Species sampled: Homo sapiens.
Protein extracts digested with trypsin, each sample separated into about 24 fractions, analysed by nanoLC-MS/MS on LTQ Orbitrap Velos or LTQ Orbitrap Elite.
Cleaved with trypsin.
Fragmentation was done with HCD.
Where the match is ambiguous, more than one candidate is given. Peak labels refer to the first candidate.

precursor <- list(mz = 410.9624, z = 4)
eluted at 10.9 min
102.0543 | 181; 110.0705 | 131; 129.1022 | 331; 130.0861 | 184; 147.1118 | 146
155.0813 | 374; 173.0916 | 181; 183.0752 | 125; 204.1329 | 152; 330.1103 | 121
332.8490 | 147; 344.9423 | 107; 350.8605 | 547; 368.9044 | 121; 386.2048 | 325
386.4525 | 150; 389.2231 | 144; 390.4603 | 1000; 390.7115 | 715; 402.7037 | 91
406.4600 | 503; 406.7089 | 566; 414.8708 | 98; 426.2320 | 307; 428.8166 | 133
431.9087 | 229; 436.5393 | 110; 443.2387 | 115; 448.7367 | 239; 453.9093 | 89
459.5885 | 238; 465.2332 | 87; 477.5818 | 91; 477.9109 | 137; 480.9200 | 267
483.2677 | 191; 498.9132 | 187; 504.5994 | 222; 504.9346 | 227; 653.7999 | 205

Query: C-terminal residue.
It is lysine (K).

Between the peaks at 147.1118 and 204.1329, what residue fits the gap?
The two peaks differ by 57.0211; this matches glycine (G), residue mass 57.0215.

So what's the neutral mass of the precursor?
In daltons, 1639.820, from (m/z − 1.00728) × 4.

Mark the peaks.
a1 102.0543
immonium H 110.0705
y1-H2O 129.1022
y1-NH3 130.0861
y1 147.1118
a2 173.0916
b2-H2O 183.0752
y2 204.1329
b3-H2O 330.1103
y10+++ 389.2231
precursor-H2O++++ 406.4600
precursor-NH3++++ 406.7089
y11+++ 431.9087
y8++ 448.7367
y12+++ 480.9200
b13+++ 498.9132
y13+++ 504.5994
y13+++ 13C 504.9346
b11-H2O++ 653.7999

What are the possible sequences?
* EAM[+15.9949]QRIHDRGNIGK (confident)

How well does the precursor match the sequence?
Referenced to the computed m/z of 410.9626, the error is -0.5 ppm.

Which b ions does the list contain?
b13.

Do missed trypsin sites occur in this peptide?
2, C-terminal to R5 and R9.